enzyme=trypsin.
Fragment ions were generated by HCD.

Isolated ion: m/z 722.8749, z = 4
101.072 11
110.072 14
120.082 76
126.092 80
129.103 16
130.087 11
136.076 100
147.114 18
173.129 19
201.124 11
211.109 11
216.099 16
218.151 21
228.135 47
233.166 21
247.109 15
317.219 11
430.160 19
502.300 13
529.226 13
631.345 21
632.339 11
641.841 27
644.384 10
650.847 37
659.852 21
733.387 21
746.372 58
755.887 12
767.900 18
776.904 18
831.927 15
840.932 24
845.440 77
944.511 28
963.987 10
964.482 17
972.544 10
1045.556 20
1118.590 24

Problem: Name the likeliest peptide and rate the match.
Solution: [+42.0106]-GKPIHHFLGTSTFSQYTVVDENAVAK
Probability: 99%

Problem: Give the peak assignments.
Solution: {"imm(Y)": 136.076, "y_8": 845.440, "imm(F)": 120.082, "y_7": 746.372, "b_2": 228.135, "b_12-H2O(2+)": 650.847, "y_9": 944.511, "b_15(2+)": 840.932, "b_12(2+)": 659.852, "y_6": 631.345, "y_2": 218.151, "b_13(2+)": 733.387, "y_10": 1045.556, "internal DENA": 430.160, "b_14(2+)": 776.904, "y_1": 147.114, "b_14-H2O(2+)": 767.900, "b_17-NH3(2+)": 964.482, "internal SQ": 216.099, "y_1-H2O": 129.103, "b_15-H2O(2+)": 831.927, "imm(H)": 110.072, "y_5": 502.300, "y_3": 317.219, "imm(Q)": 101.072, "y_2-NH3": 201.124, "b_2-NH3": 211.109, "y_1-NH3": 130.087, "b_17-H2O(2+)": 963.987, "b_8": 972.544}

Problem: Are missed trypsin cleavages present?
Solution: No, none.

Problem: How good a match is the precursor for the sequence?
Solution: The mass error is +6.9 ppm, as the calculated m/z is 722.8699.

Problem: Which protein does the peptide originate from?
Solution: All-trans-retinol dehydrogenase [NAD(+)] ADH1B (ADH1B, P00325), residues 135 to 160.

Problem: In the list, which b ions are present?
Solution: b2, b8, b12, b13, b14 and b15.